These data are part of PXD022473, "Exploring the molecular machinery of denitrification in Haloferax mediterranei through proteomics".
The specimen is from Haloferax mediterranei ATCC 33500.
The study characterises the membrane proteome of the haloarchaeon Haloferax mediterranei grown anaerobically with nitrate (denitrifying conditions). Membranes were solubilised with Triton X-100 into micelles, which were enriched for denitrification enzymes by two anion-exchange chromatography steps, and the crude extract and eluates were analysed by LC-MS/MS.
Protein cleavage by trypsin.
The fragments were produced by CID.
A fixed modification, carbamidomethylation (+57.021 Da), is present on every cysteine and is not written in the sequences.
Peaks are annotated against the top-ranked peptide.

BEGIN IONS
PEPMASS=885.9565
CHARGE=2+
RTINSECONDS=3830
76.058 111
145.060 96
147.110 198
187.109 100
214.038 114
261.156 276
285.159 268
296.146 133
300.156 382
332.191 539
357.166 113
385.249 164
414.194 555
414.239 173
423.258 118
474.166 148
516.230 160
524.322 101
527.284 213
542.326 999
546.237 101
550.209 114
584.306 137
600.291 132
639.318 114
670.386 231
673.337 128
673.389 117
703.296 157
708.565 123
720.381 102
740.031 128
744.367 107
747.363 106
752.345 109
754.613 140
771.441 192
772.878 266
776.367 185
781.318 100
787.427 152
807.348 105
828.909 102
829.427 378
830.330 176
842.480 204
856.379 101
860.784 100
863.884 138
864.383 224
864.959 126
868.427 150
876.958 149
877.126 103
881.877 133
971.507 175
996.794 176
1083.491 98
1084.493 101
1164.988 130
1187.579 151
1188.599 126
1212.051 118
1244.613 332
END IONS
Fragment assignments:
147.110,y1 +K
261.156,y2 +N
332.191,y3 +A
542.326,y5 +PI
670.386,y6 +Q
771.441,y7 +T
842.480,y8 +A
971.507,y9 +E
1187.579,y11 +SE
1244.613,y12 +G
285.159,b3 +[+43.0058]-ALG
414.194,b4 +E
527.284,b5 +I
584.306,b6 +G
1083.491,b11-H2O
876.958,precursor-H2O 2+
145.060,GS internal
300.156,LGE internal
1084.493,b11-H2O iso1
Top candidate: [+43.0058]-ALGEIGSEEATQPIANK
Conf.: very likely
Runners-up: nothing close
Formula: C74H123N21O29 | Monoisotopic mass: 1769.8796 Da | Share of listed intensity explained: 46% | Bond coverage: 12 of 16 | Source protein: HEAT repeat domain-containing protein (HFX_1018, I3R3C6) | Protein's organism: Haloferax mediterranei | Precursor neutral mass: 1769.898 Da